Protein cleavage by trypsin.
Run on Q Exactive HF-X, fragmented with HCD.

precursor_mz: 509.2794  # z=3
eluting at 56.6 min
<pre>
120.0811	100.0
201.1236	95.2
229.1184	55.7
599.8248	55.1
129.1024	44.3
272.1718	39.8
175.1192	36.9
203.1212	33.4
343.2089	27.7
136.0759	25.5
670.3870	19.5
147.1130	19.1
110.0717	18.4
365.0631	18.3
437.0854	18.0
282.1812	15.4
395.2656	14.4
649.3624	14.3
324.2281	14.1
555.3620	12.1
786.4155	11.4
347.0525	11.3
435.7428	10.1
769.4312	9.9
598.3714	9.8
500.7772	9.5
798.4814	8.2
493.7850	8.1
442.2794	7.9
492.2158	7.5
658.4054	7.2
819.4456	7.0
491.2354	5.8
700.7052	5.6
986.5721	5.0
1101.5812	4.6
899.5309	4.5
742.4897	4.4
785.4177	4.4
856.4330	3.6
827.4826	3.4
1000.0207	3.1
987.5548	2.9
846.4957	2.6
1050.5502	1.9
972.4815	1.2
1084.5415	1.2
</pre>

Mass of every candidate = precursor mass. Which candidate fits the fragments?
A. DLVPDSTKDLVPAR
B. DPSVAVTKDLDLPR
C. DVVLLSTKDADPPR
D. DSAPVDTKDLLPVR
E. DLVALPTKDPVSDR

Option A. b and y ions with a match: 15 for A, 2 for B, 2 for C, 1 for D and 4 for E.

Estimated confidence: confident, 99%
Ions assigned: {"175.1192": "y1", "343.2089": "y3", "442.2794": "y4", "555.3620": "y5", "670.3870": "y6", "798.4814": "y7", "899.5309": "y8", "986.5721": "y9", "493.7850": "y9++", "1101.5812": "y10", "599.8248": "y11++", "649.3624": "y12++", "229.1184": "b2", "856.4330": "b8", "1084.5415": "b10", "201.1236": "a2"}